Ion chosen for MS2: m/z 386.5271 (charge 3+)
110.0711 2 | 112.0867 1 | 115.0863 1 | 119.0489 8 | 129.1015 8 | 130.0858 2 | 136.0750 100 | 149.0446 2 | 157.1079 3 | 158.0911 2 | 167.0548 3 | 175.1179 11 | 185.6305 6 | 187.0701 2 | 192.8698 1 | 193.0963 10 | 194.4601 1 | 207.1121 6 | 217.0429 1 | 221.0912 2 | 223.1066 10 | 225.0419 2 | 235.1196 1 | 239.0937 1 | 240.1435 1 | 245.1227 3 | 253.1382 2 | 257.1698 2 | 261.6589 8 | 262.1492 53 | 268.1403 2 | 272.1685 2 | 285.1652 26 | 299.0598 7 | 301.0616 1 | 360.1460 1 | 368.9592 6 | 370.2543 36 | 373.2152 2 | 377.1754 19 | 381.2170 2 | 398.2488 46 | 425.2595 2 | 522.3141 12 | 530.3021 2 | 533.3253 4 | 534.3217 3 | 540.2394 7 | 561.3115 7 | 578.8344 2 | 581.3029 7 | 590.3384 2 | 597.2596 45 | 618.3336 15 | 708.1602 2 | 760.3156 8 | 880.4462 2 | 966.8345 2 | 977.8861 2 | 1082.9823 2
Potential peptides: {"RQIYGYDSR": 0.99}
Mods: none; Molecular formula: C50H76N16O16; Calculated monoisotopic mass: 1156.5625 Da; Mass error: -2.6 ppm; Matched intensity: 76%; Cleavages seen: 7 of 8; Source protein: Serine protease 23 (PRSS23, O95084); Position in protein: 128-136; Species: Homo sapiens; Order not fixed by the main ion series: R1-Q2
Peak assignments:
y1	175.1179
y2	262.1492
y3	377.1754
y4	540.2394
y5	597.2596
y6	760.3156
b2	285.1652
b3	398.2488
b4	561.3115
b5	618.3336
y1-H2O	157.1079
y1-NH3	158.0911
y2-NH3	245.1227
y3-NH3	360.1460
b2-NH3	268.1403
a2	257.1698
a3	370.2543
a5	590.3384
internal-YG-CO	193.0963
internal-YG	221.0912
imm R-NH3	112.0867
imm Y	136.0750

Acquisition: Sample source (organism): Homo sapiens. Digestion was done with trypsin. Peptide fragmentation: HCD.